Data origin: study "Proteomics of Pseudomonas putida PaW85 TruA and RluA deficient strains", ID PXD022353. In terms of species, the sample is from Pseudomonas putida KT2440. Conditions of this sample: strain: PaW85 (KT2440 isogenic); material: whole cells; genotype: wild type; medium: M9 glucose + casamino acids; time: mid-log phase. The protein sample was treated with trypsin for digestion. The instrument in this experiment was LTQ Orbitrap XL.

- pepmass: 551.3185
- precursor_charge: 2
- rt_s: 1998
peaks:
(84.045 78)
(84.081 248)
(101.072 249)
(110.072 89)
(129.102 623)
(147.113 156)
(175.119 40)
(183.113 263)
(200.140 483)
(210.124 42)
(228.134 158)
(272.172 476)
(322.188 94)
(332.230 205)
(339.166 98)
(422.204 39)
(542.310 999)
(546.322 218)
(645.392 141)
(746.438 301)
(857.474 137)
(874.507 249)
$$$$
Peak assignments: y_1 +K 147.113 | y_3 +GK 332.230 | y_5 +VD 546.322 | y_6 +V 645.392 | y_7 +T 746.438 | y_8 +Q 874.507 | b_2 +QV 228.134 | y_1-H2O 129.102 | y_8-NH3 857.474 | b_2-H2O 210.124 | b_3-NH3 339.166 | a_1 101.072 | a_2 200.140 | p-H2O++ 542.310 | imm Q-NH3 84.045 | imm K-NH3 84.081
Top hit: QVQTVVDGKK
Chance of being right: 0.99
Mods: none | Formula: C47H84N14O16 | Precursor error: +3.2 ppm | Intensity explained: 81% | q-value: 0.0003 | Organism: Pseudomonas putida | Observed mass: 1100.622 Da | Order not shown by the fragments: Q1-V2, V6-D7, G8-K9